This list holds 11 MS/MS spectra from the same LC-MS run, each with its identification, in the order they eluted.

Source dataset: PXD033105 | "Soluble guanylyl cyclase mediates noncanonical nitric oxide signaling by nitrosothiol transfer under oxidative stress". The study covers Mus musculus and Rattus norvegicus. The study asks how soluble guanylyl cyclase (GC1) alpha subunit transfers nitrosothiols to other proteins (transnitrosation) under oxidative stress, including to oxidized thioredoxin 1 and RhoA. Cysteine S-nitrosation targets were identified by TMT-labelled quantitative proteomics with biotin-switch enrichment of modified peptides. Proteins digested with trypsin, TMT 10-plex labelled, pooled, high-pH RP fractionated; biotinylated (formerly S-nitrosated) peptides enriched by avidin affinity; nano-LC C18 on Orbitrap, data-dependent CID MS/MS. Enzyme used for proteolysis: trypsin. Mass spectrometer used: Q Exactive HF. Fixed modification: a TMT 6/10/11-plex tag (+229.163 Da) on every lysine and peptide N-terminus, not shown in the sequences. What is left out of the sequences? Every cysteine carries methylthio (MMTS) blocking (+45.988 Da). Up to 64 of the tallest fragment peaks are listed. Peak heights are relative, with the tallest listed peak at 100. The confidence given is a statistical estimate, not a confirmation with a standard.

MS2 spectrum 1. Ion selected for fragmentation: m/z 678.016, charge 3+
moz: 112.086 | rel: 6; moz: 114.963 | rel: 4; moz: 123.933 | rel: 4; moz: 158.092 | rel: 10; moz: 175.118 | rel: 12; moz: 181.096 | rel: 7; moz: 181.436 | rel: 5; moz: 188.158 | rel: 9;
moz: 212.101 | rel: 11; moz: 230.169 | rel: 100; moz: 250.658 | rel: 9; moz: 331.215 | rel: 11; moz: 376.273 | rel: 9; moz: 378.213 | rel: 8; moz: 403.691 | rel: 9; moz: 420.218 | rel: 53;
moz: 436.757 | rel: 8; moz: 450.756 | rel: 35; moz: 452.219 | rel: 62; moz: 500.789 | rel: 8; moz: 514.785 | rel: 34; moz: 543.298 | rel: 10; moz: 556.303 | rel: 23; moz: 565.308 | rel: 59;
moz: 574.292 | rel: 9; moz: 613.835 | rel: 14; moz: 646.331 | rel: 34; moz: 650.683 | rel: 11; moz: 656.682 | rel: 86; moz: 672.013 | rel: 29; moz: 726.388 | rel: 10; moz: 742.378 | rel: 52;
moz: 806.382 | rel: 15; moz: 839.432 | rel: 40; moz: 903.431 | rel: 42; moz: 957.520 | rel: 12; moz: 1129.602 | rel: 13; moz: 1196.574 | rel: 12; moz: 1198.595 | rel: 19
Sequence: RNTTPTGATPPAGM[+15.9949]ASTR [strong]
Species: Rattus norvegicus
Order not fixed by the main ion series: R1-N2, T3-T6, P11-G13, M14-T17
Marked peaks: imm. R-NH3 = 112.086 | y1-NH3 = 158.092 | y1 = 175.118 | tag ion = 230.169 | b2^2 = 250.658 | y8^2 = 403.691 | y9-CH4SO^2 = 420.218 | b6^2 = 450.756 | y9^2 = 452.219 | b8^2 = 514.785 | b9-H2O^2 = 556.303 | b9^2 = 565.308 | y6-CH4SO = 574.292 | b10^2 = 613.835 | precursor-CH4SO^3 = 656.682 | precursor-H2O^3 = 672.013 | b13^2 = 726.388 | y8-CH4SO = 742.378 | y8 = 806.382 | y9-CH4SO = 839.432 | y9 = 903.431 | b7 = 957.520 | b9 = 1129.602

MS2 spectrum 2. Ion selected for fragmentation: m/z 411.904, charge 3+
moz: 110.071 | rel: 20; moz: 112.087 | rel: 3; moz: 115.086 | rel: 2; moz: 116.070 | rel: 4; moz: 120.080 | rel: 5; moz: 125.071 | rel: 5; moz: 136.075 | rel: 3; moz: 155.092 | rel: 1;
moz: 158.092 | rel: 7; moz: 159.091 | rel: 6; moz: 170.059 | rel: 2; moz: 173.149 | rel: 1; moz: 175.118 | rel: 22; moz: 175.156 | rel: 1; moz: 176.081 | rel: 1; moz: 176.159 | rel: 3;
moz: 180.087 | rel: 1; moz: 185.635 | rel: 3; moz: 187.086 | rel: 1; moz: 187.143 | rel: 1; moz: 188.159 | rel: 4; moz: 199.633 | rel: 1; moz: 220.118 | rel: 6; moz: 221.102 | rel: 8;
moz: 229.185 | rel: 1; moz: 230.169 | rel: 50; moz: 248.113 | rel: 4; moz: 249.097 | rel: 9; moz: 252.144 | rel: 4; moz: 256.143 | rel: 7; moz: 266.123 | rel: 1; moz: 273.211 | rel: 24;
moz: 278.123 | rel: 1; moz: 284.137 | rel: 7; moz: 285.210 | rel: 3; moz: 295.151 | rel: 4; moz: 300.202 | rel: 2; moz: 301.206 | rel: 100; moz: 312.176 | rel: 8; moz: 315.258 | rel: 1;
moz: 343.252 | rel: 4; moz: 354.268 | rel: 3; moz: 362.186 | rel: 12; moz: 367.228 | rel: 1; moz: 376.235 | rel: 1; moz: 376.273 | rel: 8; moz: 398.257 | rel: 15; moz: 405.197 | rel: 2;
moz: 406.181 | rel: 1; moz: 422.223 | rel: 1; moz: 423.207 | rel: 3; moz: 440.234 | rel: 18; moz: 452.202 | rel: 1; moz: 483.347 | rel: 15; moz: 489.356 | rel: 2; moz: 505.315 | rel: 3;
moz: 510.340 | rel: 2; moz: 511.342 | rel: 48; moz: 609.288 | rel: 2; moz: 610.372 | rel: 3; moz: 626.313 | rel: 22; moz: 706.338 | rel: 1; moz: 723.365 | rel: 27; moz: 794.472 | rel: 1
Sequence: APLPWQHR [very strong]
Order not fixed by the main ion series: none
Marked peaks: imm. H = 110.071 | imm. R-NH3 = 112.087 | y1-NH3 = 158.092 | imm. W = 159.091 | y1 = 175.118 | tag ion = 230.169 | internal-PW-CO = 256.143 | internal-QH = 266.123 | a1 = 273.211 | internal-PW = 284.137 | y2-NH3 = 295.151 | b1 = 301.206 | y2 = 312.176 | y5^2 = 362.186 | b2 = 398.257 | y3-H2O = 422.223 | y3-NH3 = 423.207 | y3 = 440.234 | internal-WQH = 452.202 | a3 = 483.347 | b3 = 511.342 | y4-NH3 = 609.288 | y4 = 626.313 | y5-NH3 = 706.338 | y5 = 723.365 | b5 = 794.472

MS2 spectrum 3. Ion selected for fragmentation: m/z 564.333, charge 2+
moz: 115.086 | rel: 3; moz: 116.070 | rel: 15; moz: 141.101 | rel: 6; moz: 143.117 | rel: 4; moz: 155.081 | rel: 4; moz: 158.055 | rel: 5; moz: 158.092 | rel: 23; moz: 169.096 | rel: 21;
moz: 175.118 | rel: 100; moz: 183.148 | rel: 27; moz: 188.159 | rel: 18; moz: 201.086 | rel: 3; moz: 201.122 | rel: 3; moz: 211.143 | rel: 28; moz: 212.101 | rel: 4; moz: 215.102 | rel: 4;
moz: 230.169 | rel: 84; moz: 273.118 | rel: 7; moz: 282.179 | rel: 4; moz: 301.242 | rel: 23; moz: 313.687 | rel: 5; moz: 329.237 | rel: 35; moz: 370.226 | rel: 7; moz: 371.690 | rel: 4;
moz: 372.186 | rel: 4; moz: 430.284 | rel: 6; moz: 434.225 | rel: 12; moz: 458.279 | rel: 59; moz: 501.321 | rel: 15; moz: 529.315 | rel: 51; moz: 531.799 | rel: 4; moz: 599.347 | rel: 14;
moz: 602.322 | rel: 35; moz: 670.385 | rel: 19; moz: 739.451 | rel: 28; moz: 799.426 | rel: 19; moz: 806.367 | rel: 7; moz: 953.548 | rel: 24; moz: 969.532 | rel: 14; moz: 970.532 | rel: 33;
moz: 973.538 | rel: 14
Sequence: VEAPLVDR [very strong]
Order not fixed by the main ion series: P4-L5, V6-D7
Marked peaks: internal-AP-CO = 141.101 | y1-NH3 = 158.092 | internal-AP = 169.096 | y1 = 175.118 | internal-PL-CO = 183.148 | internal-EA = 201.086 | internal-PL = 211.143 | internal-VD = 215.102 | tag ion = 230.169 | y2-NH3 = 273.118 | internal-APL = 282.179 | a1 = 301.242 | b1 = 329.237 | y3-NH3 = 372.186 | a2 = 430.284 | b2 = 458.279 | a3 = 501.321 | b3 = 529.315 | y5 = 599.347 | y6 = 670.385 | b5 = 739.451 | y7 = 799.426 | b7 = 953.548

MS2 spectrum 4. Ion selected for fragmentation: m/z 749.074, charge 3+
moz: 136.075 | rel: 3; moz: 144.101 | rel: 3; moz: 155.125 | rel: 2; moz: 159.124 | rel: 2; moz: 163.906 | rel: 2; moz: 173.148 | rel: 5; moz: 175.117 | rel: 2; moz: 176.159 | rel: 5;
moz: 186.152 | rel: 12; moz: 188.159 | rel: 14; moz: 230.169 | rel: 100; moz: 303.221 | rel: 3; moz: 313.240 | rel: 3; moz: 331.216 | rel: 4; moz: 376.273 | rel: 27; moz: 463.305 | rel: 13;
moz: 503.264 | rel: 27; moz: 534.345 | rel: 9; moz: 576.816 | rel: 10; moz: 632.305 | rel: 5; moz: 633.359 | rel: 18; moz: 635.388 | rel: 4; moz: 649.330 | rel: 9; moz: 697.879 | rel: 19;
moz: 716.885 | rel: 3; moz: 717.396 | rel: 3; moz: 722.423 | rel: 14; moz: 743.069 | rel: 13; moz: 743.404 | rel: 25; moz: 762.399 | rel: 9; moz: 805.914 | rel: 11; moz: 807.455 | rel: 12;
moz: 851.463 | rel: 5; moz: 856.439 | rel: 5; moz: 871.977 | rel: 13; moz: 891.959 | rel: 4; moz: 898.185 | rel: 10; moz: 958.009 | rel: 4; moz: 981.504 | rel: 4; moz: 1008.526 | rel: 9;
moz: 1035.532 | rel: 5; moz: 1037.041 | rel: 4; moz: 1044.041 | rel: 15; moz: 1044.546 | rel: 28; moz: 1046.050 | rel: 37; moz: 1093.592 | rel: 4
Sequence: TGDEKYIEESTASK [very strong]
Species: Rattus norvegicus
Order not fixed by the main ion series: G2-D3, K5-Y6
Marked peaks: imm. Y = 136.075 | tag ion = 230.169 | a1 = 303.221 | b1 = 331.216 | y1 = 376.273 | y2 = 463.305 | b3 = 503.264 | y3 = 534.345 | b6^2 = 576.816 | b4 = 632.305 | b7^2 = 633.359 | y4 = 635.388 | b8^2 = 697.879 | y5 = 722.423 | precursor-H2O^3 = 743.069 | precursor-NH3^3 = 743.404 | b9^2 = 762.399 | b10^2 = 805.914 | y10^2 = 807.455 | y6 = 851.463 | b11^2 = 856.439 | y11^2 = 871.977 | b12^2 = 891.959 | y13^2 = 958.009 | y8 = 1093.592

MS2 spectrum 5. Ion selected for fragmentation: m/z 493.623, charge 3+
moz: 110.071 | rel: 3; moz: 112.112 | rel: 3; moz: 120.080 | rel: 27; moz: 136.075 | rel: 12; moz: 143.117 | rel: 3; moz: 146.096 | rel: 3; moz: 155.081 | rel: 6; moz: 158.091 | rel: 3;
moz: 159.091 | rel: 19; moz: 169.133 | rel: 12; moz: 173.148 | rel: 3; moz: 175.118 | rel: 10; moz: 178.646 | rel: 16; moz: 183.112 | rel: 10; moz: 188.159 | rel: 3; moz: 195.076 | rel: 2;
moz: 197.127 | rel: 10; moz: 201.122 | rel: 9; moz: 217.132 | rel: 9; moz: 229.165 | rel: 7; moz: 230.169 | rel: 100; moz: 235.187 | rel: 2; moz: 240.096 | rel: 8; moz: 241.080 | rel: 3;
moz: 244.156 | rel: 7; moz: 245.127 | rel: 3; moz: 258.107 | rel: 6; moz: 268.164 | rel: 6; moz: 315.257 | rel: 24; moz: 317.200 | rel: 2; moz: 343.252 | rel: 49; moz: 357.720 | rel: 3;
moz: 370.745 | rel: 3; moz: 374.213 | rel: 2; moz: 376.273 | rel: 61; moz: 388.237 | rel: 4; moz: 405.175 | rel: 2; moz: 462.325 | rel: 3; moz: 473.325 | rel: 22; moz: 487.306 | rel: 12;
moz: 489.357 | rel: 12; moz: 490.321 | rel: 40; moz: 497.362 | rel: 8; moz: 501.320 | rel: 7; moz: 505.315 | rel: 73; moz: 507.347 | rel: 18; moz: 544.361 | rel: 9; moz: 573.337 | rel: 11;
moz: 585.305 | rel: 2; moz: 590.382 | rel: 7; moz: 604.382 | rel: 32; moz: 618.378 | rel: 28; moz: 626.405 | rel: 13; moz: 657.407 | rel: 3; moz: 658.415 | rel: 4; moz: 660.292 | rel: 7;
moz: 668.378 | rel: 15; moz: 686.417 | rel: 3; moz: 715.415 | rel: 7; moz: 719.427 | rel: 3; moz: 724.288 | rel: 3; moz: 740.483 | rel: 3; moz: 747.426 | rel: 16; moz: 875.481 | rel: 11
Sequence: IFQEQVEK [very strong]
Order not fixed by the main ion series: none
Marked peaks: imm. F = 120.080 | tag ion = 230.169 | internal-QE-H2O = 240.096 | y2-H2O^2 = 244.156 | internal-QE = 258.107 | a1 = 315.257 | b1 = 343.252 | y4-H2O^2 = 357.720 | y1 = 376.273 | internal-FQE = 405.175 | a2 = 462.325 | y2-H2O = 487.306 | b2 = 490.321 | y2 = 505.315 | a3 = 590.382 | y3 = 604.382 | b3 = 618.378 | y4-NH3 = 715.415 | a4 = 719.427 | b4 = 747.426 | b5 = 875.481

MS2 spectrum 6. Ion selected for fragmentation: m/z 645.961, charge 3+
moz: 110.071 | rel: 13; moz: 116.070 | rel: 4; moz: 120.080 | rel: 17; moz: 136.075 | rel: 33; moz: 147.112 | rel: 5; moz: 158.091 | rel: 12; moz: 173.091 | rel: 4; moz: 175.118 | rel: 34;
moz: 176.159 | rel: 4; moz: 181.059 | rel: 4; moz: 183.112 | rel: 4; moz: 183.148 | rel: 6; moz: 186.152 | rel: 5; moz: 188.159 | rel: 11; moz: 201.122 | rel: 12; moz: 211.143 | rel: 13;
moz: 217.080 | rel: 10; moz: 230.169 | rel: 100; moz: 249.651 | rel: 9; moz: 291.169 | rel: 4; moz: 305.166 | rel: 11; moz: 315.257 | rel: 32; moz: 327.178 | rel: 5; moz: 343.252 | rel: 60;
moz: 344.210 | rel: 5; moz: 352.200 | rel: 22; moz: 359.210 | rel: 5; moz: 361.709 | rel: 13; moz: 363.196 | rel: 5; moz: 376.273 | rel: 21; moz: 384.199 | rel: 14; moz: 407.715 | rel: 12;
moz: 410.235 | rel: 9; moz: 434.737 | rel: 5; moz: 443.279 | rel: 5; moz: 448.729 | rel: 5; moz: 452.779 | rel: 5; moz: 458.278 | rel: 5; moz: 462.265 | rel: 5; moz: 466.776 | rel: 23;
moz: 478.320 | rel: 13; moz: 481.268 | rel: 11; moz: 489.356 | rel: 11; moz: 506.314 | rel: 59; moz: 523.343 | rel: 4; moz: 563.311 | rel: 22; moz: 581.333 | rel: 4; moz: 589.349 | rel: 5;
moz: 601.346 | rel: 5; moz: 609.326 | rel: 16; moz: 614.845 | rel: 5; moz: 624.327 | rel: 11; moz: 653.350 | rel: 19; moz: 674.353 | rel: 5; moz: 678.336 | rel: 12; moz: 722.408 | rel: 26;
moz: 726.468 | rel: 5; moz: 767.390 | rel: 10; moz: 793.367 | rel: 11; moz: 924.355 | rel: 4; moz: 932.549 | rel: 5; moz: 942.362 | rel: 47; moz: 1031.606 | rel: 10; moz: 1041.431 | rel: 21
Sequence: IYM[+15.9949]NQVCDDTVTSR [very strong]
Species: Rattus norvegicus
Order not fixed by the main ion series: T12-S13
Marked peaks: imm. Y = 136.075 | y1-NH3 = 158.091 | y1 = 175.118 | internal-TV-H2O = 183.112 | internal-TV = 201.122 | internal-DT = 217.080 | tag ion = 230.169 | a1 = 315.257 | b1 = 343.252 | y3 = 363.196 | y4 = 462.265 | a2 = 478.320 | b2 = 506.314 | y5 = 563.311 | b3-CH4SO = 589.349 | b3 = 653.350 | y6 = 678.336 | b4 = 767.390 | y7 = 793.367 | y8-H2O = 924.355 | y8 = 942.362 | y9 = 1041.431

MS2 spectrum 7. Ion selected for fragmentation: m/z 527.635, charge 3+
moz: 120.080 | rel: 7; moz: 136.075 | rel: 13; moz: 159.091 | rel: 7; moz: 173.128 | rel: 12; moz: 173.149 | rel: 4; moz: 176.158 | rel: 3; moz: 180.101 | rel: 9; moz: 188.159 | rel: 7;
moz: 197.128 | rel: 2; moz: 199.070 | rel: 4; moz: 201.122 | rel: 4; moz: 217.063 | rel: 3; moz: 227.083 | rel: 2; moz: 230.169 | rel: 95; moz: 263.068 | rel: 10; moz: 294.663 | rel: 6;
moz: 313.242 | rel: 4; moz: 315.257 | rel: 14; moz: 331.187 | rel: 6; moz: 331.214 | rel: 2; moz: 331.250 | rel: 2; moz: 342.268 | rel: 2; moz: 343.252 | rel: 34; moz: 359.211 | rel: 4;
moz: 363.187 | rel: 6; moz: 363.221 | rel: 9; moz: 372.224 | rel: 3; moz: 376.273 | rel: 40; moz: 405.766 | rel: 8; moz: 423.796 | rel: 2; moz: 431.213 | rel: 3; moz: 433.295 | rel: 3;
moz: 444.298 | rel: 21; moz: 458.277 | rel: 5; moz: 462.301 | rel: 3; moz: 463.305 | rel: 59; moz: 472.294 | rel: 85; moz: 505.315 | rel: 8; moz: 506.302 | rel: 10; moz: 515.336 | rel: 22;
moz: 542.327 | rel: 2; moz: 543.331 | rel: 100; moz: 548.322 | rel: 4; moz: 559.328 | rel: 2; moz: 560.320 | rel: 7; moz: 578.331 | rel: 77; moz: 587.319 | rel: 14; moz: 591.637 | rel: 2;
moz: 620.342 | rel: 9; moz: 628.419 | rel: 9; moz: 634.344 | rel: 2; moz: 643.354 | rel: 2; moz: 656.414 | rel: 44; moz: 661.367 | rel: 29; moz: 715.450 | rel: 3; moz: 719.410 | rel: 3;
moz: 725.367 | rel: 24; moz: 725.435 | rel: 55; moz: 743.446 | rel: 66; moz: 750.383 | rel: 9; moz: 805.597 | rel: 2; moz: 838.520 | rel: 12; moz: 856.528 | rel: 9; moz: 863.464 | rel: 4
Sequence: LEAISIM[+15.9949]DSK [very strong]
Order not fixed by the main ion series: none
Marked peaks: internal-IS-CO = 173.128 | internal-IS = 201.122 | tag ion = 230.169 | internal-M[+15.9949]D = 263.068 | a1 = 315.257 | y4-CH4SO^2 = 331.187 | b1 = 343.252 | y4^2 = 363.187 | y1 = 376.273 | a2 = 444.298 | y2 = 463.305 | b2 = 472.294 | precursor-CH4SO^3 = 506.302 | a3 = 515.336 | b3 = 543.331 | y3-H2O = 560.320 | y3 = 578.331 | a4 = 628.419 | b4 = 656.414 | y4-CH4SO = 661.367 | a5 = 715.450 | y4 = 725.367 | b5-H2O = 725.435 | b5 = 743.446 | b6-H2O = 838.520 | b6 = 856.528

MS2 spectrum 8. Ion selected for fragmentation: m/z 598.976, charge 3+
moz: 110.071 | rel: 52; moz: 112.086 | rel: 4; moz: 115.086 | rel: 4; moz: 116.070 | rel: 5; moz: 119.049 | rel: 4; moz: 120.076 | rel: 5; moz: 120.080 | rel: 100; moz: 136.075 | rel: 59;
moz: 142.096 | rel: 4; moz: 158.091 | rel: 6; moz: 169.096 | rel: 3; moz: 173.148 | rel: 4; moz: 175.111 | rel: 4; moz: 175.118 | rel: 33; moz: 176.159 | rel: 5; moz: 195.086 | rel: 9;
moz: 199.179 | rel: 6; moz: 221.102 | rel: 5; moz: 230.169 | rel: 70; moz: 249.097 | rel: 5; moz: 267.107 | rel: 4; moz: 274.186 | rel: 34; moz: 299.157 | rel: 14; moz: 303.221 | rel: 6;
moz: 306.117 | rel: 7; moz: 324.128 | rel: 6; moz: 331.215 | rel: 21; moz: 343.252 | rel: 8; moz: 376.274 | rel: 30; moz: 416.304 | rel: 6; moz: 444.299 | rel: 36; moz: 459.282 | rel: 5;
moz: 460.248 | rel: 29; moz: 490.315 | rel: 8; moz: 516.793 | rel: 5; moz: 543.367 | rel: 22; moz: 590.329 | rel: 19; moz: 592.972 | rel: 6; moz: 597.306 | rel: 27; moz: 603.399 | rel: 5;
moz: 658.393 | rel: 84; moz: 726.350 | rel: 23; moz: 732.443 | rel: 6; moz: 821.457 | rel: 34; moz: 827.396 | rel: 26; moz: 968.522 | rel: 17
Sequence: TLVDYFTEHGEVR [very strong]
Order not fixed by the main ion series: G10-E11
Marked peaks: imm. H = 110.071 | imm. R-NH3 = 112.086 | imm. F = 120.080 | imm. Y = 136.075 | y1-NH3 = 158.091 | y1 = 175.118 | internal-HG = 195.086 | tag ion = 230.169 | internal-EH-H2O = 249.097 | internal-EH = 267.107 | y2 = 274.186 | y5^2 = 299.157 | a1 = 303.221 | internal-EHG-H2O = 306.117 | internal-EHG = 324.128 | b1 = 331.215 | a2 = 416.304 | b2 = 444.299 | y4 = 460.248 | b3 = 543.367 | precursor-H2O^3 = 592.972 | y5 = 597.306 | b4 = 658.393 | y6 = 726.350 | b5 = 821.457 | y7 = 827.396 | b6 = 968.522

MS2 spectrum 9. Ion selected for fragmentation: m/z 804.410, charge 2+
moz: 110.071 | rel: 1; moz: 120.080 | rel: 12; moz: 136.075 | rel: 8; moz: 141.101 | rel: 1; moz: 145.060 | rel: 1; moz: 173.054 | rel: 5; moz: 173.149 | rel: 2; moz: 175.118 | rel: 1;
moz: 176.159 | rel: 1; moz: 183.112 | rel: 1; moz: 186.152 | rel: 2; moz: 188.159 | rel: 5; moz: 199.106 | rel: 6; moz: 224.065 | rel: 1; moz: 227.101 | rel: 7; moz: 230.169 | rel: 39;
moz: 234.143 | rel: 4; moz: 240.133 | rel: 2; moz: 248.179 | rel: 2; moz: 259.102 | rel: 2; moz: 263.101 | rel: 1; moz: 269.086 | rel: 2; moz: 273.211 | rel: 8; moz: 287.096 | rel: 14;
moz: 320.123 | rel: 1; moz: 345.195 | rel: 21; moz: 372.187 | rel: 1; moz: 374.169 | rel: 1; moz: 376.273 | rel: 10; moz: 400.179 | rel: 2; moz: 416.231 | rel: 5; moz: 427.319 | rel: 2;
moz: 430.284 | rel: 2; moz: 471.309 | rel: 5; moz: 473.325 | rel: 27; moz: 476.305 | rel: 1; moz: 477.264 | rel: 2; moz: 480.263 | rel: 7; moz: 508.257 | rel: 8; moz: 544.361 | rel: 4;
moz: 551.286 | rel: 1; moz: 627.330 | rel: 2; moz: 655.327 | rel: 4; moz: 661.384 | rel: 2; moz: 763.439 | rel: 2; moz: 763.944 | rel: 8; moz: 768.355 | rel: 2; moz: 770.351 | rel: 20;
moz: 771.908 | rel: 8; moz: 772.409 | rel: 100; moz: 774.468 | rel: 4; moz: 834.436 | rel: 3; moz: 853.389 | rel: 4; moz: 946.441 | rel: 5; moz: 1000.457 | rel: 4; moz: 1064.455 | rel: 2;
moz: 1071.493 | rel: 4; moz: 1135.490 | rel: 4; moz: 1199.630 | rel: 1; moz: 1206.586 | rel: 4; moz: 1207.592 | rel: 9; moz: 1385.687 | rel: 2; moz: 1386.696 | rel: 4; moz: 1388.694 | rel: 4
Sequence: DYFDM[+15.9949]FAPK [very strong]
Order not fixed by the main ion series: M5-F6
Marked peaks: imm. F = 120.080 | imm. Y = 136.075 | tag ion = 230.169 | b1 = 345.195 | y1 = 376.273 | y2 = 473.325 | a2 = 480.263 | b2 = 508.257 | y3 = 544.361 | a3 = 627.330 | b3 = 655.327 | b4 = 770.351 | precursor-CH4SO^2 = 772.409 | y5-CH4SO = 774.468 | b5-CH4SO = 853.389 | b6-CH4SO = 1000.457 | b6 = 1064.455 | b7-CH4SO = 1071.493 | b7 = 1135.490 | y8-CH4SO = 1199.630

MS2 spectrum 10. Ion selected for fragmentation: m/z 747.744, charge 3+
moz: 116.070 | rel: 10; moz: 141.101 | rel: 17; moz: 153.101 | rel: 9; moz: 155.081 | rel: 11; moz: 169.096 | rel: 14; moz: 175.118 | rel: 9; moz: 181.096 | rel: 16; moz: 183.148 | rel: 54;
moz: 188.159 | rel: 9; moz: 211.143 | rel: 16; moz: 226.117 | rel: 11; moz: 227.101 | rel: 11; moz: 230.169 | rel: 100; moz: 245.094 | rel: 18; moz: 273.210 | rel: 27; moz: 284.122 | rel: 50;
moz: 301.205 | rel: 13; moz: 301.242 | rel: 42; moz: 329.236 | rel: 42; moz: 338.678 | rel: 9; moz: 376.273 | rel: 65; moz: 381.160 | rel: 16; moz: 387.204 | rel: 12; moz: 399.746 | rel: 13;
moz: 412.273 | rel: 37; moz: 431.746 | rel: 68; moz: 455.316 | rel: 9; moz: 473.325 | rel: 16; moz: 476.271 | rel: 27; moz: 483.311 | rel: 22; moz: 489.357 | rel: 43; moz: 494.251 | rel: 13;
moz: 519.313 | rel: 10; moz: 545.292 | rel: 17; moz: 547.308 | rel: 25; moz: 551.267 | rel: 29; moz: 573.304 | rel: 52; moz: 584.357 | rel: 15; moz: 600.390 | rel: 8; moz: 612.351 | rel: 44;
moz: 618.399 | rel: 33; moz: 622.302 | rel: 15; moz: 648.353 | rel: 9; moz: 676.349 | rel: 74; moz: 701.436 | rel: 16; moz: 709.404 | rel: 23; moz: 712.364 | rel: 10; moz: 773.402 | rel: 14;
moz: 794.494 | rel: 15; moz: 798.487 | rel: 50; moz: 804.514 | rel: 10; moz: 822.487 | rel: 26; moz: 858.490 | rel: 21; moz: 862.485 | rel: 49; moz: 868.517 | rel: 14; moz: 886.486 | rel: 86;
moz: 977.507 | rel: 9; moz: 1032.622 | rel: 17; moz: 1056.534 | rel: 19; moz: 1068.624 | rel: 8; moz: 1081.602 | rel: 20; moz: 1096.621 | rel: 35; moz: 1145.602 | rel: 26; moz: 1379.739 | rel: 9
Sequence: VM[+15.9949]AEPIPLPADPM[+15.9949]ELK [very strong]
Order not fixed by the main ion series: P7-L8, P9-A10, P12-M13
Marked peaks: internal-PA-CO = 141.101 | internal-PA = 169.096 | internal-PI-CO = 183.148 | internal-PI = 211.143 | internal-EP = 227.101 | tag ion = 230.169 | internal-PM[+15.9949] = 245.094 | internal-PAD = 284.122 | a1 = 301.242 | b1 = 329.236 | y1 = 376.273 | y5-CH4SO^2 = 399.746 | b2-CH4SO = 412.273 | y5^2 = 431.746 | b2 = 476.271 | b3-CH4SO = 483.311 | y2 = 489.357 | a3 = 519.313 | b3 = 547.308 | y8^2 = 573.304 | y3-H2O = 600.390 | b4-CH4SO = 612.351 | y3 = 618.399 | a4 = 648.353 | b4 = 676.349 | y4-CH4SO = 701.436 | b5-CH4SO = 709.404 | b5 = 773.402 | y5-CH4SO = 798.487 | b6-CH4SO = 822.487 | a6 = 858.490 | y5 = 862.485 | b6 = 886.486 | y6 = 977.507 | b8-CH4SO = 1032.622 | a8 = 1068.624 | y8-CH4SO = 1081.602 | b8 = 1096.621 | y8 = 1145.602 | b11 = 1379.739

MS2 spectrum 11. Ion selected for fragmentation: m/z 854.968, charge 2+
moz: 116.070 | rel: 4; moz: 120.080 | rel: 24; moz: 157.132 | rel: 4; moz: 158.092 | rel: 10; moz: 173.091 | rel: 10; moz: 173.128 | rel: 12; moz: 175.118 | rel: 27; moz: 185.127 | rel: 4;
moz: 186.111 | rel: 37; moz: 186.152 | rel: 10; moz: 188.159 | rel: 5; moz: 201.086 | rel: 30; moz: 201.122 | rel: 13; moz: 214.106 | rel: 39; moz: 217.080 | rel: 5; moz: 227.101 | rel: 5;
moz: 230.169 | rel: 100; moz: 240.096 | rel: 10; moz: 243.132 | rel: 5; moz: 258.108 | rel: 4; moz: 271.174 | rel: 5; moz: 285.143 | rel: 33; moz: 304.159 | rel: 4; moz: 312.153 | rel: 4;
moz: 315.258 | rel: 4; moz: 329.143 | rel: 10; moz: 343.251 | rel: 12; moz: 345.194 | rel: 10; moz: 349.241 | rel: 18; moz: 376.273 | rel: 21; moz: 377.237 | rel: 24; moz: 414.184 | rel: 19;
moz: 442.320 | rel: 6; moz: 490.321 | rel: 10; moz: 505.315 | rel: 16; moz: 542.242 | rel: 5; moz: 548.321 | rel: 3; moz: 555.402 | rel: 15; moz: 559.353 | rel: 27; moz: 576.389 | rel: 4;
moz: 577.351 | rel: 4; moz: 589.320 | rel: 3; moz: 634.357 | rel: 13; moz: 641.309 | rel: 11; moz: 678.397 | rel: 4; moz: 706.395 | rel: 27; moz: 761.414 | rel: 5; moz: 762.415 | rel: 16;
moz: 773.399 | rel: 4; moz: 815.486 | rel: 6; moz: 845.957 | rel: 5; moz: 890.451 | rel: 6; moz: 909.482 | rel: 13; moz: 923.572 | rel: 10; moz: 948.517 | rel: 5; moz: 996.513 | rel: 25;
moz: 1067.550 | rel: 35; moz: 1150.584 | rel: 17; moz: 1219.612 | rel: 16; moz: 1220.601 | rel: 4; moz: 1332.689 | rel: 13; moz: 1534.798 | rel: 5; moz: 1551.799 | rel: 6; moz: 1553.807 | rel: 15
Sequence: FLSEIESDSLALR [very strong]
Order not fixed by the main ion series: S7-D8, S9-L12
Marked peaks: imm. F = 120.080 | y1-NH3 = 158.092 | y1 = 175.118 | tag ion = 230.169 | y2-NH3 = 271.174 | a1 = 349.241 | b1 = 377.237 | b2 = 490.321 | y5 = 559.353 | b3 = 577.351 | a4 = 678.397 | b4 = 706.395 | y7 = 761.414 | precursor-H2O^2 = 845.957 | y8 = 890.451 | b6 = 948.517 | b8 = 1150.584 | y11 = 1219.612 | y12 = 1332.689 | b12 = 1534.798